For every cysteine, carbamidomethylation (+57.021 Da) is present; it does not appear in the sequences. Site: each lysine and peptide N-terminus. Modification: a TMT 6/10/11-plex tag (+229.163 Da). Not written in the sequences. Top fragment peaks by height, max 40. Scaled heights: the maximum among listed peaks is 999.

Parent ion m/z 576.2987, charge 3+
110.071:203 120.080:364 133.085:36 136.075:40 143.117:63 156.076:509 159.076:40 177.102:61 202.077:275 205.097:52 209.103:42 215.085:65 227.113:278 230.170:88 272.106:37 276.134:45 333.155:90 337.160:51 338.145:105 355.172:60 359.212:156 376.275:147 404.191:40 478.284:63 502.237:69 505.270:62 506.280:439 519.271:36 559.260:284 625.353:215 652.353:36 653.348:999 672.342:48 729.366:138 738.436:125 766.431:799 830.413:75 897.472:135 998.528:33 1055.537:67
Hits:
1. EFFLMTGLGFQAH (99%)
Mods: only the fixed ones
Precursor mass error: -0.5 ppm
Bonds covered: 12 of 12
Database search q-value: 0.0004
Cleavage: one end was not made by the enzyme
Residues the ladder does not order: none
Interpreted peaks:
110.071 203 H immonium
120.080 364 F immonium
133.085 36 unassigned
136.075 40 unassigned
143.117 63 unassigned
156.076 509 y1
159.076 40 int. TG
177.102 61 int. GF-CO
202.077 275 unassigned
205.097 52 int. GF
209.103 42 y2-H2O
215.085 65 unassigned
227.113 278 y2
230.170 88 tag ion
272.106 37 unassigned
276.134 45 int. FQ
333.155 90 int. GFQ
337.160 51 y3-H2O
338.145 105 y3-NH3
355.172 60 y3
359.212 156 b1
376.275 147 unassigned
404.191 40 int. GFQA
478.284 63 a2
502.237 69 y4
505.270 62 unassigned
506.280 439 b2
519.271 36 unassigned
559.260 284 y5
625.353 215 a3
652.353 36 unassigned
653.348 999 b3
672.342 48 y6
729.366 138 y7
738.436 125 a4
766.431 799 b4
830.413 75 y8
897.472 135 b5
998.528 33 b6
1055.537 67 b7

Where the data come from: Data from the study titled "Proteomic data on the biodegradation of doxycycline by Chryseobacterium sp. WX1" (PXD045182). Material from Chryseobacterium sp. P567 was analysed. Sample details: strain: WX1; material: cells; time: 24 h; medium: doxycycline degradation medium. Cleaved with trypsin. Setup: Orbitrap Exploris 480, HCD.